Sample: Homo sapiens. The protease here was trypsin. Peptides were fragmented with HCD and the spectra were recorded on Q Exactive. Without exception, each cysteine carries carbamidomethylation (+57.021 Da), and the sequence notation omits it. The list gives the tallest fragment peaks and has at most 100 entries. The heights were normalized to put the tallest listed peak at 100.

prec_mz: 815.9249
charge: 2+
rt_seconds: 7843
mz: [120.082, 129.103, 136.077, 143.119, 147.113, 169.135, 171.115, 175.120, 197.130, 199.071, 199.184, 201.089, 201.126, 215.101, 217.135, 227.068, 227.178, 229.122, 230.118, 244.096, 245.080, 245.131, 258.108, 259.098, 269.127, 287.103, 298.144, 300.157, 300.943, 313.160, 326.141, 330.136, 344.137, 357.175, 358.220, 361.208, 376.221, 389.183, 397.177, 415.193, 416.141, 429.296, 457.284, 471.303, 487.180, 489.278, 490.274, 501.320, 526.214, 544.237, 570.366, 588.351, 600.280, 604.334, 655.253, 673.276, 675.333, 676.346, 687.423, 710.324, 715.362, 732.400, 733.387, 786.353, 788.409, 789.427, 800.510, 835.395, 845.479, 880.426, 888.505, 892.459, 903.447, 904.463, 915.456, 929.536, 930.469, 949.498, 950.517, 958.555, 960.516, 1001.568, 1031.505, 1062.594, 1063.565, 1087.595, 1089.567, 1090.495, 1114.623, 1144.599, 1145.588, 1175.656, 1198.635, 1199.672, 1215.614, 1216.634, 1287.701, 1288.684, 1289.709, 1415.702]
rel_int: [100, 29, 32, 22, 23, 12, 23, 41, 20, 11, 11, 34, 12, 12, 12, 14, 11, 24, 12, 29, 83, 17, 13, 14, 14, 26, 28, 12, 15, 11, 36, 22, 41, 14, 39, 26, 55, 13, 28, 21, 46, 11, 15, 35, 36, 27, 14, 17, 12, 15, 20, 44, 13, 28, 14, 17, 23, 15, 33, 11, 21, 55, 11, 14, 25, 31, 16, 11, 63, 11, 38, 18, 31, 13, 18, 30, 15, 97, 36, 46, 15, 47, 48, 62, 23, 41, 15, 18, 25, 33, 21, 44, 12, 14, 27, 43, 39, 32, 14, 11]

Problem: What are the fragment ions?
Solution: y1 = 147.11 | y3 = 376.22 | y5 = 604.33 | y6 = 732.40 | y7 = 845.48 | y8 = 958.56 | y9 = 1087.60 | y10 = 1216.63 | y11 = 1287.70 | b2 = 245.08 | b4 = 415.19 | b5 = 544.24 | b6 = 673.28 | b7 = 786.35 | y1-H2O = 129.10 | y4-H2O = 471.30 | y6-NH3 = 715.36 | y10-H2O = 1198.64 | b2-H2O = 227.07 | b3-H2O = 326.14 | b4-H2O = 397.18 | b5-H2O = 526.21 | b6-H2O = 655.25 | int(VAE) = 300.16

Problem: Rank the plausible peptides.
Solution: EDVAEELIQDITQK (99%)

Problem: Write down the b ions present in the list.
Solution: b2, b4, b5, b6 and b7.

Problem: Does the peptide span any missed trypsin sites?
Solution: None.

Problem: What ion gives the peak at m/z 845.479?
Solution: m/z 845.479 is identified as y7, representing the last 7 residues (IQDITQK), charge 1+.

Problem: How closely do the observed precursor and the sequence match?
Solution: The m/z calculates to 815.9121, so the error is +15.6 ppm.